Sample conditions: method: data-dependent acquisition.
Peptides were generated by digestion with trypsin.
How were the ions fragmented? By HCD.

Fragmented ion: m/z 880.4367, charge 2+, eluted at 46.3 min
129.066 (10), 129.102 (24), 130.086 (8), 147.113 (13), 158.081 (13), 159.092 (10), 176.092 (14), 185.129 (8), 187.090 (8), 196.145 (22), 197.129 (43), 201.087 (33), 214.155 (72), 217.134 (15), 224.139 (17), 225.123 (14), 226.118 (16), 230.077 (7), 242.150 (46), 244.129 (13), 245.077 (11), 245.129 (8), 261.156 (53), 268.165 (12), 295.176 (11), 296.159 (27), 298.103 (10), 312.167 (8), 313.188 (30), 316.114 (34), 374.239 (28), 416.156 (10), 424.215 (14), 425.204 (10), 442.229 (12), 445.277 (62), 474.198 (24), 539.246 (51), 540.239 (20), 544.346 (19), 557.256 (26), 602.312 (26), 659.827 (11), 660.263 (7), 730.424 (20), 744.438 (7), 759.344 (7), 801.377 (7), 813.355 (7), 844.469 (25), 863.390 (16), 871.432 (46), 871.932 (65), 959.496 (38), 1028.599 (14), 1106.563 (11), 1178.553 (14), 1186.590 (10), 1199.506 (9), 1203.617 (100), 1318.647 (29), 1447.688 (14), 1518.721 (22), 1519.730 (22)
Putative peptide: QLAEDPFN[Deamidated]NWVALNK (highly likely)
Modified residues: deamidation on N8; Monoisotopic mass: 1758.8577 Da; Matched intensity: 84%; Bond coverage: 13 of 14; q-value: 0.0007; Residues whose order the peaks leave open: Q1-L2
Labelled peaks:
129.066 10 n/a
129.102 24 y1-H2O
130.086 8 y1-NH3
147.113 13 y1
158.081 13 n/a
159.092 10 immonium W
176.092 14 n/a
185.129 8 int LA
187.090 8 n/a
196.145 22 n/a
197.129 43 n/a
201.087 33 int AE
214.155 72 a2
217.134 15 int PF-CO
224.139 17 b2-H2O
225.123 14 b2-NH3
226.118 16 n/a
230.077 7 int N[Deamidated]N
242.150 46 b2
244.129 13 y2-NH3
245.077 11 int ED
245.129 8 int PF
261.156 53 y2
268.165 12 n/a
295.176 11 b3-H2O
296.159 27 b3-NH3
298.103 10 int AED-H2O
312.167 8 n/a
313.188 30 b3
316.114 34 int AED
374.239 28 y3
416.156 10 int N[Deamidated]NW
424.215 14 b4-H2O
425.204 10 b4-NH3
442.229 12 b4
445.277 62 y4
474.198 24 int PFN[Deamidated]N
539.246 51 b5-H2O
540.239 20 n/a
544.346 19 y5
557.256 26 b5
602.312 26 y10²⁺
659.827 11 y11²⁺
660.263 7 n/a
730.424 20 y6
744.438 7 n/a
759.344 7 int PFN[Deamidated]NWV
801.377 7 b7
813.355 7 n/a
844.469 25 y7
863.390 16 n/a
871.432 46 precursor-H2O²⁺
871.932 65 precursor-H2O²⁺ isotope
959.496 38 y8
1028.599 14 n/a
1106.563 11 y9
1178.553 14 n/a
1186.590 10 y10-NH3
1199.506 9 b10-NH3
1203.617 100 y10
1318.647 29 y11
1447.688 14 y12
1518.721 22 y13
1519.730 22 y13 isotope